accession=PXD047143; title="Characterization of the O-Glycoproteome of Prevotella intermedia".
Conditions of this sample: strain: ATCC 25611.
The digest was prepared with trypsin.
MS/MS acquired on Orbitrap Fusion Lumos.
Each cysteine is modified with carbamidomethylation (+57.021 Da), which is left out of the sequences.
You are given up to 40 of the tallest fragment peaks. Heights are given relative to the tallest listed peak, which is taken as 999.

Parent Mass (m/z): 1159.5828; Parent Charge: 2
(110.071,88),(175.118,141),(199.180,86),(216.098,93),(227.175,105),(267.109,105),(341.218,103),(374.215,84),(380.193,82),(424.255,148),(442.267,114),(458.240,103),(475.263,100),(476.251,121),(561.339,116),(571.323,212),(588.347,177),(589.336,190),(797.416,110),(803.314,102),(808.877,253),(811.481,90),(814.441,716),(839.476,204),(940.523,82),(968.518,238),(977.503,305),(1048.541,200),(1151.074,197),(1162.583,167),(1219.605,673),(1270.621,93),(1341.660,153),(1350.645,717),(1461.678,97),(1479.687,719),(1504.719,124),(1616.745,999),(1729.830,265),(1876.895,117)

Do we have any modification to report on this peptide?
No, none.

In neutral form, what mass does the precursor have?
From (m/z − 1.00728) × 2 we get 2317.151 Da.

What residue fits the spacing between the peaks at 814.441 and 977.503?
gap=163.062; residue=tyrosine (Y); residue mass=163.063

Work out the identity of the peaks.
y1 +R 175.12; y3 +AQ 374.22; y4 +T 475.26; y5 +L 588.35; y7 +PE 814.44; y8 +Y 977.50; y9 +A 1048.54; y10 +N 1162.58; y11 +G 1219.61; y12 +M 1350.65; y13 +E 1479.69; y14 +H 1616.75; y14^2+ 808.88; y15 +I 1729.83; y16 +F 1876.90; b2 +LL 227.18; b3 +N 341.22; b4 +T 442.27; b5 +F 589.34; b7 +IH 839.48; b8 +E 968.52; b11 +MGN 1270.62; b12 +A 1341.66; b13 +Y 1504.72; y4-17 458.24; y7-17 797.42; y13-18 1461.68; b4-18 424.26; b5-18 571.32; a2 199.18; a5 561.34; a7 811.48; a8 940.52; precursor-17^2+ 1151.07; internal NT 216.10; internal HE 267.11; internal IHE 380.19; internal LNTF 476.25; immonium H 110.07

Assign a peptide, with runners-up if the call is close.
LLNTFIHEMGNAYPELTAQR (confidence 99%)

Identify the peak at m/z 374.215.
m/z 374.215 is labelled y3, which refers to the last 3 residues (AQR), charge 1+.

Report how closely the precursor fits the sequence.
Taking 1159.5835 as the calculated m/z, the error equals -0.6 ppm.

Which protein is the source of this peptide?
Alanine--tRNA ligase (alaS, A0AAD1BIR5), residues 366 to 385.